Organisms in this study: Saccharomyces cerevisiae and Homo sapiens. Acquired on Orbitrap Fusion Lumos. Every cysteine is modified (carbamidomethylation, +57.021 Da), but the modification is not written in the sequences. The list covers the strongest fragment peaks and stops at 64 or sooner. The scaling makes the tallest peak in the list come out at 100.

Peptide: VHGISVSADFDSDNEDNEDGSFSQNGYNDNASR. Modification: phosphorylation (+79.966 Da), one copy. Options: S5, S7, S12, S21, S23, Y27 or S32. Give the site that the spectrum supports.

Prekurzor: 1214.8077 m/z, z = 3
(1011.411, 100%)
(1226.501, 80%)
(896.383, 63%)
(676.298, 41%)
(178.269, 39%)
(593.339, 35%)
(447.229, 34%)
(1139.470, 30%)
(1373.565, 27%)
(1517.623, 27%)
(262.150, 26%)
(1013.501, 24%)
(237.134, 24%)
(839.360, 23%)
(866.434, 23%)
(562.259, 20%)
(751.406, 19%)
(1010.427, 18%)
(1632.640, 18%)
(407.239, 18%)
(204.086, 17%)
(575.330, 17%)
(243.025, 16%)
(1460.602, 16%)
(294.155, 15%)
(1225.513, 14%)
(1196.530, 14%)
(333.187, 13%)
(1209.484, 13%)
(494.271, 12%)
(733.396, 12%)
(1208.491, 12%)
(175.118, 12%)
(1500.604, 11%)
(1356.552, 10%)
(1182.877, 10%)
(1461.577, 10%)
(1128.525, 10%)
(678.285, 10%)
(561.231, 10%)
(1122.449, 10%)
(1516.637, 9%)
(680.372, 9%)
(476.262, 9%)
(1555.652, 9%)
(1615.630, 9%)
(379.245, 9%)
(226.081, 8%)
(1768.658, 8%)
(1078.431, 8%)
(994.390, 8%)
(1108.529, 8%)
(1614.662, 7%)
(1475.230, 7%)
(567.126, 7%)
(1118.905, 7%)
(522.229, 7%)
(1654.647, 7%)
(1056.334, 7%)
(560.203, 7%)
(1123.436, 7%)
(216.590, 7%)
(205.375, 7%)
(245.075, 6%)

b8 at 751.406, b9 at 866.434 and b10 at 1013.501 will fit S12 but will not fit S7. The assignment to S12 agrees with b6 at 593.339, b9 at 866.434 and b10 at 1013.501, while the assignment to S5 does not. Fits S12, not S21: y14 at 1516.637 and b16 at 1768.658. The peptide is VHGISVSADFDS[+79.9663]DNEDNEDGSFSQNGYNDNASR; the site is S12.

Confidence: probable
Explained peaks: 175.118 (y1), 262.150 (y2), 333.187 (y3), 447.229 (y4), 562.259 (y5), 676.298 (y6), 839.360 (y7), 896.383 (y8), 1010.427 (y9), 1225.513 (y11), 1516.637 (y14), 237.134 (b2), 294.155 (b3), 407.239 (b4), 494.271 (b5), 593.339 (b6), 680.372 (b7), 751.406 (b8), 866.434 (b9), 1013.501 (b10), 1128.525 (b11), 1768.658 (b16), 561.231 (y10-NH3^2), 1208.491 (y11-NH3), 678.285 (y12-NH3^2), 1654.647 (y31-H3PO4^2), 476.262 (b5-H2O), 575.330 (b6-H2O), 733.396 (b8-H2O), 1555.652 (b15-H3PO4), 379.245 (a4), 245.075 (ED internal), 1209.484 (y11-NH3 isotope)